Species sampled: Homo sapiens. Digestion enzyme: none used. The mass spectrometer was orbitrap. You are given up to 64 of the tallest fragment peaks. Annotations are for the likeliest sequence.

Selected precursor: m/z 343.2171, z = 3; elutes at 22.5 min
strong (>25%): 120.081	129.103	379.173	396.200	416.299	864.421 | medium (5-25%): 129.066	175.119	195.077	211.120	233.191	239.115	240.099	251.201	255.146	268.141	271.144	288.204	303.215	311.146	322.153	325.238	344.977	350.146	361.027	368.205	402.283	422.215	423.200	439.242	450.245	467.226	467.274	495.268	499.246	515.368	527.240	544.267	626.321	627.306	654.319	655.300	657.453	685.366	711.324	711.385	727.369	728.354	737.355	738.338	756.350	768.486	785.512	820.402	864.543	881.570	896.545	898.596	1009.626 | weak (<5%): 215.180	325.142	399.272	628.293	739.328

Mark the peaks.
  240.099 b2-H2O
  288.204 y2
  396.200 b3-H2O
  399.272 y3-NH3
  416.299 y3
  495.268 b4-H2O
  515.368 y4
  881.570 y7-NH3
  896.545 b7
  898.596 y7

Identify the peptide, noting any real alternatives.
EQRVVKRI (prob. 0.99)

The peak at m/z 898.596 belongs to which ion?
m/z 898.596 represents y7, namely the last 7 residues (QRVVKRI), charge 1+.

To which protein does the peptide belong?
Microtubule-actin cross-linking factor 1, isoforms 1/2/3/4/5 (MACF1, Q9UPN3), residues 1064 to 1071.

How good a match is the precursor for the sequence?
The calculated m/z comes out at 343.2172, for an error of -0.3 ppm.